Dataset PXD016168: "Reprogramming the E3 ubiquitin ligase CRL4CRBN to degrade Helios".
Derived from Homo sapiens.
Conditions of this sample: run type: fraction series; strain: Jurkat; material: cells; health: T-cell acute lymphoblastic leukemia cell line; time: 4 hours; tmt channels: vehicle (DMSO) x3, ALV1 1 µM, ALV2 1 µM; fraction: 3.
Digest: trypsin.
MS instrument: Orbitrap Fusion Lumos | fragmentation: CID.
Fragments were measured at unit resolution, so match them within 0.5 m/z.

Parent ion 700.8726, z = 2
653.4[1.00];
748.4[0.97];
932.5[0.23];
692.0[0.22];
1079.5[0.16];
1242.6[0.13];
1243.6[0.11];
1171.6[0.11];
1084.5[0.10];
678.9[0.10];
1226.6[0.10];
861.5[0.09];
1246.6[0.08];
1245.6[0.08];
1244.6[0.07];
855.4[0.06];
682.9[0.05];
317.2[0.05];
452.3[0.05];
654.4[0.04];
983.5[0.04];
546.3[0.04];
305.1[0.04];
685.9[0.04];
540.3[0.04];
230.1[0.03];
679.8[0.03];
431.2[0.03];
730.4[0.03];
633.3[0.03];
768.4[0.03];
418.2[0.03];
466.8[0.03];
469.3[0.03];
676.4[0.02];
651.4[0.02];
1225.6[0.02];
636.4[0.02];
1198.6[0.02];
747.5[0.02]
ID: [+229.1629]-STQSDLAFFR (almost certain)
Modifications: a TMT 6/10/11-plex tag on the N-terminus | Calculated monoisotopic mass: 1399.7299 Da | Precursor mass error: +0.6 ppm | Explained intensity: 78% | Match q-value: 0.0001 | From protein: 52 kDa repressor of the inhibitor of the protein kinase (THAP12, O43422) | Position in protein: 14-23 | Precursor neutral mass: 1399.731 Da | Order not shown by the fragments: none
Ions assigned: y5 at 653.4, b5 at 748.4, b7 at 932.5, precursor-H2O^2+ at 692.0, b8 at 1079.5, y9 at 1084.5, b9 at 1226.6, b6 at 861.5, y7 at 855.4, b1 at 317.2, y3-NH3 at 452.3, y5 isotope at 654.4, y8 at 983.5, b3 at 546.3, y2-NH3 at 305.1, y4 at 540.3, b5-H2O at 730.4, b4 at 633.3, y6 at 768.4, b2 at 418.2, y3 at 469.3, y5-NH3 at 636.4, a9 at 1198.6